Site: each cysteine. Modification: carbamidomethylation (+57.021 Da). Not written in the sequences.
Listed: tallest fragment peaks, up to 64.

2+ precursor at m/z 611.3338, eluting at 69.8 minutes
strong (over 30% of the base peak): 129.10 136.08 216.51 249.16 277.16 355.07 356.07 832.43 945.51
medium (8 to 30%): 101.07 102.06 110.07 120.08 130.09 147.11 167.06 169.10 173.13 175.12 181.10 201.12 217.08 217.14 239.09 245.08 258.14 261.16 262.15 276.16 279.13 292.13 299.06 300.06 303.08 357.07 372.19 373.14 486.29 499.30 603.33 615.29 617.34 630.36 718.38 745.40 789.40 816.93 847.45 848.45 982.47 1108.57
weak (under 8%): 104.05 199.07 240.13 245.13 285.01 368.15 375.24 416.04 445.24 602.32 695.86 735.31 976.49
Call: LYLSQNQISR (99%)
Elemental formula: C53H88N16O17
Intensity explained: 40%
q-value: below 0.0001
Organism: Homo sapiens
Residues whose order the peaks leave open: N6-Q7
Peak labels: Imm-Q = 101.07, Imm-Y = 136.08, y1 = 175.12, a2 = 249.16, y2 = 262.15, b2 = 277.16, y3 = 375.24, y5 = 617.34, y6 = 745.40, y7 = 832.43, y8 = 945.51, y9 = 1108.57

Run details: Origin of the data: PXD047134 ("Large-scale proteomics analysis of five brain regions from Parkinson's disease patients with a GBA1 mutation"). The sample was sourced from Homo sapiens. Sample details: material: brain tissue; clinical group: idiopathic Parkinson's disease. Enzyme: trypsin. MS/MS on Q Exactive HF, fragmentation by HCD.